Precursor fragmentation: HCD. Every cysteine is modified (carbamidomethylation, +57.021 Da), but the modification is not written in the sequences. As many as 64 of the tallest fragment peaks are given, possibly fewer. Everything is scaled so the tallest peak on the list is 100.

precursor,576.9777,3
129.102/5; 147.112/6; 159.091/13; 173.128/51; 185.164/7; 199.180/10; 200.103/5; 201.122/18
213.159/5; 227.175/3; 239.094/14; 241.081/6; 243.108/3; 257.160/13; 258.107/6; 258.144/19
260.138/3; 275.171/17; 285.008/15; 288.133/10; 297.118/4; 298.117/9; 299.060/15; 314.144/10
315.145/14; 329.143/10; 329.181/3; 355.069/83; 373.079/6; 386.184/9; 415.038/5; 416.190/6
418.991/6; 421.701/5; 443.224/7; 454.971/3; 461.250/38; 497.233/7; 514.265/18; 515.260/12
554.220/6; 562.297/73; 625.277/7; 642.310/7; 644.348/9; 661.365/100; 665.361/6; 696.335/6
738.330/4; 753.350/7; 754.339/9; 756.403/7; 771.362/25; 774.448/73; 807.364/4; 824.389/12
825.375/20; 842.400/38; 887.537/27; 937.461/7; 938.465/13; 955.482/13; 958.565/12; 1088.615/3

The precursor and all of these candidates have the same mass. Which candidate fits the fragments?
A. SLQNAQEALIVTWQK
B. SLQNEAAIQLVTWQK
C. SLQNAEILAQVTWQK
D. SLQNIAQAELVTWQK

(A)

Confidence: 99%
Fragment annotation: y5 (661.365), y6 (774.448), y4 (562.297), a2 (173.128), b8 (842.400), y3 (461.250), y7 (887.537), b7 (771.362), b8-NH3 (825.375), y2-NH3 (258.144), b2 (201.122), b5 (514.265), y2 (275.171), internal WQ (315.145), y2-H2O (257.160), b9 (955.482), b9-NH3 (938.465), imm. W (159.091), y8 (958.565), internal VTWQ (515.260), b8-H2O (824.389), internal AQE (329.143), internal QNA (314.144), internal TW (288.133), internal LI-CO (199.180), b7-NH3 (754.339), b7-H2O (753.350), b5-NH3 (497.233), b9-H2O (937.461), y13-NH3++ (756.403), internal IV-CO (185.164), b4 (443.224), y1 (147.112), internal TWQ (416.190), internal QE (258.107), y1-H2O (129.102), internal IV (213.159), internal AQ (200.103), internal TW-CO (260.138), internal QN (243.108), internal LI (227.175), b3 (329.181)